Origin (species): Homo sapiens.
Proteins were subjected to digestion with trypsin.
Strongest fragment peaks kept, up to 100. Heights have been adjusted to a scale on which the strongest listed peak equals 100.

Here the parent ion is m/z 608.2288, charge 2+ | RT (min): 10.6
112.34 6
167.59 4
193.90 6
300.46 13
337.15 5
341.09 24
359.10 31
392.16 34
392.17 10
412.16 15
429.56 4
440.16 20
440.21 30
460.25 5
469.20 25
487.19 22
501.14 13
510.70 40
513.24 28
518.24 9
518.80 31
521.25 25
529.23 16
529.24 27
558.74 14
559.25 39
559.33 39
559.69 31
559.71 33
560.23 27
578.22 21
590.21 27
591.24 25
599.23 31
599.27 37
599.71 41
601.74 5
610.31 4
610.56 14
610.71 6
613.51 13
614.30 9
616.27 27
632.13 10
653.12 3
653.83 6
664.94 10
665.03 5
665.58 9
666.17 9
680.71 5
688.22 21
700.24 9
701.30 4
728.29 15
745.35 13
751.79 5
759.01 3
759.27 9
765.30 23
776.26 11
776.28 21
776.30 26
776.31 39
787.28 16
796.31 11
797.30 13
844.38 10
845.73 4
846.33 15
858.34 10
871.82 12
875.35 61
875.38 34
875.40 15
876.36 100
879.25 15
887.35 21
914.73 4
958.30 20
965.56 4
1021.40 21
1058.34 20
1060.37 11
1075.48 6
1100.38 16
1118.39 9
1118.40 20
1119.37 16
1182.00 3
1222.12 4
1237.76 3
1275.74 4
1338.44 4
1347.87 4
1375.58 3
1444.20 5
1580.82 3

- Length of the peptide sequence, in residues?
  It contains 9 residues.

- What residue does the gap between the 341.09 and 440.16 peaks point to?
  Taking the difference yields 99.07, in agreement with valine (V), residue mass 99.07.

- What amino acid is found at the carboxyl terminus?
  R, arginine.

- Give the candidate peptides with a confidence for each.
  PY[Phospho]VC[Carbamidomethyl]SHC[Carbamidomethyl]GR
ID confidence: very high
Next best: nothing close

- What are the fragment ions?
  b2	341.09
y3	392.17
a3	412.16
b3	440.16
y4	529.23
p-H3PO4++	559.25
y8++	559.69
p-H2O++	599.23
p-NH3++	599.71
y5	616.27
y6-NH3	759.27
y6	776.30
y7-NH3	858.34
y7	875.35
y8-H2O	1100.38
y8	1118.39